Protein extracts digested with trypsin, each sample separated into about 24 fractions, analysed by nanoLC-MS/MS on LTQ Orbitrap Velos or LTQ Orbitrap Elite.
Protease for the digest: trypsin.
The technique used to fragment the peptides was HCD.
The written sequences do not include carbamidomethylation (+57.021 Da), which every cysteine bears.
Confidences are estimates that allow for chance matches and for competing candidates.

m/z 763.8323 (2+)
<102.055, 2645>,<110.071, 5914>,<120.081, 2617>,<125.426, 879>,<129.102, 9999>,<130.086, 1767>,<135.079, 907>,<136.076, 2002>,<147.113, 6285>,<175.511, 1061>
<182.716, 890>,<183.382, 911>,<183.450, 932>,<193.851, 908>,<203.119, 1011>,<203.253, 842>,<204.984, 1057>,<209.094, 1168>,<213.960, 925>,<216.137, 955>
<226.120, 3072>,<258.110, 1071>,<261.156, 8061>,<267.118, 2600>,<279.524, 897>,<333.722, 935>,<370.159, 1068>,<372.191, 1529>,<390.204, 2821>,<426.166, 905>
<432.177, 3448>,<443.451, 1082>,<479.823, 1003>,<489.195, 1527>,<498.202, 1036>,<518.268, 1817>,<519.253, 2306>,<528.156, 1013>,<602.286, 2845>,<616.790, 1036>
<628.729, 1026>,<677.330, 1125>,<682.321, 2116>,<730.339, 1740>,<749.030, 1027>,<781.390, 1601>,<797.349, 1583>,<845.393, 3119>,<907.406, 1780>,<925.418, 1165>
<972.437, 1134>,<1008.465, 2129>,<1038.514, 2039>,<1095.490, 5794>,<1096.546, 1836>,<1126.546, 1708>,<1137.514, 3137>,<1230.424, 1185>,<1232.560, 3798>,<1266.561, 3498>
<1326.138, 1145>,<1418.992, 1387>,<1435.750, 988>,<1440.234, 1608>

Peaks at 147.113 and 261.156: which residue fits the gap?
Between the peaks lies a gap of 114.043, matching asparagine (N), for which the residue mass is 114.043.

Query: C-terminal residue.
K, lysine.

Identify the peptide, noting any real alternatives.
M(+15.99)FHGIQDYEENK
Match confidence: 0.99
Other possibilities: none found

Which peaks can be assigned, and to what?
102.06 (immonium E) | 110.07 (immonium H) | 120.08 (immonium F) | 129.10 (y1-H2O) | 130.09 (y1-NH3) | 136.08 (immonium Y) | 147.11 (y1) | 261.16 (y2) | 267.12 (a2) | 372.19 (y3-H2O) | 390.20 (y3) | 432.18 (b3) | 489.20 (b4) | 519.25 (y4) | 602.29 (b5) | 616.79 (y10²⁺) | 682.32 (y5) | 730.34 (b6) | 797.35 (y6) | 1095.49 (y9) | 1232.56 (y10)

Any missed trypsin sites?
Zero.

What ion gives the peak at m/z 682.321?
The m/z 682.321 peak is y5, meaning the last 5 residues (YEENK), charge 1+.

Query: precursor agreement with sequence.
Calculation gives m/z 763.8326, hence an error of -0.5 ppm.

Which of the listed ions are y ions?
y1, y2, y3, y4, y5, y6, y9 and y10.